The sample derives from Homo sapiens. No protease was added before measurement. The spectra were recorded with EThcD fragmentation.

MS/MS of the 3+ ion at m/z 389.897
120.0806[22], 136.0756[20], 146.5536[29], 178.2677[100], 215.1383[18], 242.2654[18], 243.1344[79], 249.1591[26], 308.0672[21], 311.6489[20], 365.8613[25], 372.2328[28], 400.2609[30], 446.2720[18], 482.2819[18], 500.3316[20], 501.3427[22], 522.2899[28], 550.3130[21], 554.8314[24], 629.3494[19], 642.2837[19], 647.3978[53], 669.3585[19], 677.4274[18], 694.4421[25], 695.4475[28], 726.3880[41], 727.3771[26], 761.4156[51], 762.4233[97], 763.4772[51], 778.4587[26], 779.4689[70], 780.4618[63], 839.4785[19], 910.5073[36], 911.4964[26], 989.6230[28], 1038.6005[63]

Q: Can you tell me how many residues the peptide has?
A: 10 residues long.

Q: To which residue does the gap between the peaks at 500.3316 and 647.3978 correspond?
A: The two peaks differ by 147.0662; this matches phenylalanine (F), residue mass 147.0684.

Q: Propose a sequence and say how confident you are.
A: YIIDFGLAKK [almost certain, 99%]

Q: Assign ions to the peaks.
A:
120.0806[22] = immonium F, 136.0756[20] = immonium Y, 146.5536[29] = ?, 178.2677[100] = ?, 215.1383[18] = ?, 242.2654[18] = ?, 243.1344[79] = ?, 249.1591[26] = a2, 308.0672[21] = ?, 311.6489[20] = ?, 365.8613[25] = ?, 372.2328[28] = b3-H2O, 400.2609[30] = ?, 446.2720[18] = y8++, 482.2819[18] = ?, 500.3316[20] = z5, 501.3427[22] = z5+H, 522.2899[28] = c4, 550.3130[21] = ?, 554.8314[24] = ?, 629.3494[19] = ?, 642.2837[19] = ?, 647.3978[53] = z6, 669.3585[19] = c5, 677.4274[18] = ?, 694.4421[25] = ?, 695.4475[28] = ?, 726.3880[41] = c6, 727.3771[26] = ?, 761.4156[51] = y7-NH3, 762.4233[97] = z7, 763.4772[51] = ?, 778.4587[26] = y7, 779.4689[70] = ?, 780.4618[63] = ?, 839.4785[19] = c7, 910.5073[36] = c8, 911.4964[26] = ?, 989.6230[28] = ?, 1038.6005[63] = c9